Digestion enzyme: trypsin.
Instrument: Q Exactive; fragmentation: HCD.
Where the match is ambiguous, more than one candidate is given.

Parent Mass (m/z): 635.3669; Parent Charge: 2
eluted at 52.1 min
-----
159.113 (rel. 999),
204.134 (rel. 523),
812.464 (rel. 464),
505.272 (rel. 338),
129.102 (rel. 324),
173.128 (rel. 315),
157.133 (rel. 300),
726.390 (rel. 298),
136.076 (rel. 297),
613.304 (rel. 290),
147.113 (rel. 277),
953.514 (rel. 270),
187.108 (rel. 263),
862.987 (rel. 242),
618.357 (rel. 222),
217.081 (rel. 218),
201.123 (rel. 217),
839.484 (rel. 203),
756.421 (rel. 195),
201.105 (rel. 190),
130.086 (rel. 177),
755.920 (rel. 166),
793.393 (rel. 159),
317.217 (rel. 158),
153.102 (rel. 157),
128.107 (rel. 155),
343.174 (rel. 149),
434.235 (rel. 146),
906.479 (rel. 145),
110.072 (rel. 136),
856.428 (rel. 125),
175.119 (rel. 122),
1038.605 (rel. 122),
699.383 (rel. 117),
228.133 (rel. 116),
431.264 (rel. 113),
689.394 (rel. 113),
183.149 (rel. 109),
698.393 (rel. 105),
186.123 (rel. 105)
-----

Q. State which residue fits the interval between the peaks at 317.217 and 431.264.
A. The match is asparagine (N): gap 114.047, residue mass 114.043.

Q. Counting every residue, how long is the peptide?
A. Number of residues: 12.

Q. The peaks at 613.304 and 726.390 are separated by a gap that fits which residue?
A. The gap comes to 113.086. The residue that fits is leucine or isoleucine (L/I), residue mass 113.084.

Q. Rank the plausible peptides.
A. RADGVNILNLGK - confident

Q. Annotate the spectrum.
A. y1-H2O at 129.10; y1-NH3 at 130.09; y1 at 147.11; y2-H2O at 186.12; y2-NH3 at 187.11; y2 at 204.13; y3 at 317.22; b3 at 343.17; y4 at 431.26; b6 at 613.30; a7 at 698.39; b7 at 726.39; b9 at 953.51

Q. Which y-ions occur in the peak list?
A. y1, y2, y3 and y4.

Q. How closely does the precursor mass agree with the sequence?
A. The deviation from the calculated m/z of 635.3673 is -0.7 ppm.

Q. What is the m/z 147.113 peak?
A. That peak, m/z 147.113, is y1: the last residue (K), charge 1+.

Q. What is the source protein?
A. Small ribosomal subunit protein uS2 (sta, P38979), residues 42 to 53 (other genes whose proteins hold it: 1).